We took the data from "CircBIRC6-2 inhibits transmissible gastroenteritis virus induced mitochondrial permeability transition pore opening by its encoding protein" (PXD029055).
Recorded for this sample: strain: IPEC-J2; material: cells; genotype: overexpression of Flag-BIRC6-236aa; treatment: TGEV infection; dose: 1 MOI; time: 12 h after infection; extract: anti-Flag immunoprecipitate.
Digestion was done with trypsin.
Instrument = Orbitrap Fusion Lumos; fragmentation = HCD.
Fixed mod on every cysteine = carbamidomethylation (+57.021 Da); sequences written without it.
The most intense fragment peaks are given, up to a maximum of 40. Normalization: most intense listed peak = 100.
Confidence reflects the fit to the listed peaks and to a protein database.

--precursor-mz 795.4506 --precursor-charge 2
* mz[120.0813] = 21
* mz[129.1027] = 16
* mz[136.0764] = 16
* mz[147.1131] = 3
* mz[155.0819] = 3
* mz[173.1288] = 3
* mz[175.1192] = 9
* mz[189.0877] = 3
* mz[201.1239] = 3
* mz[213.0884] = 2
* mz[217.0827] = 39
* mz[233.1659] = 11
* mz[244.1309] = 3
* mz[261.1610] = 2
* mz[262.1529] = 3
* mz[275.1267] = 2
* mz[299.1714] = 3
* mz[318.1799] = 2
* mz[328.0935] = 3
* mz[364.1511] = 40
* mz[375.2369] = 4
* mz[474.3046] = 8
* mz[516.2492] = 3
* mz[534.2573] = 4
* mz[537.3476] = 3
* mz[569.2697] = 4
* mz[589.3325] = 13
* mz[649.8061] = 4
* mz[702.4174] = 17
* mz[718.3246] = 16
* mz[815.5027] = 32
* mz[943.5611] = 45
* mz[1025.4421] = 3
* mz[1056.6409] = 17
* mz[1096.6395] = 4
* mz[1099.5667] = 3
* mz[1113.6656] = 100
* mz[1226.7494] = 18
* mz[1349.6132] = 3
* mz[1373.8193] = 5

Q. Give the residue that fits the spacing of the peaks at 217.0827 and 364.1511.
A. The separation is 147.0684, consistent with phenylalanine (F) at residue mass 147.0684.

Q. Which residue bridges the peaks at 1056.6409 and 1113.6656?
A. A gap of 57.0247 fits glycine (G), residue mass 57.0215.

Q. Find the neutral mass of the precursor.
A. (m/z − 1.00728) × 2 = 1588.887 Da.

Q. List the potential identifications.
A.
1. SEFIGLQLLDVLSR (near certain, 99%)

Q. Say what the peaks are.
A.
175.1192 y1 +R
262.1529 y2 +S
375.2369 y3 +L
474.3046 y4 +V
589.3325 y5 +D
702.4174 y6 +L
815.5027 y7 +L
943.5611 y8 +Q
1056.6409 y9 +L
1113.6656 y10 +G
1226.7494 y11 +I
1373.8193 y12 +F
217.0827 b2 +SE
364.1511 b3 +F
534.2573 b5 +IG
1096.6395 y10-NH3
516.2492 b5-H2O
1099.5667 b10-NH3
189.0877 a2
173.1288 internal LS-CO
201.1239 internal LS
233.1659 internal FI-CO
261.1610 internal FI
299.1714 internal GLQ
318.1799 internal FIG
120.0813 Imm-F

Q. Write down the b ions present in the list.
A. b2, b3 and b5.

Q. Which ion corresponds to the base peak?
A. For m/z 1113.6656, the assignment is y10: the last 10 residues (GLQLLDVLSR), charge 1+.

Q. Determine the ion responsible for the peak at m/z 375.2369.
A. That peak, m/z 375.2369, is y3: the last 3 residues (LSR), charge 1+.

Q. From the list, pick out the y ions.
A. y1, y2, y3, y4, y5, y6, y7, y8, y9, y10, y11 and y12.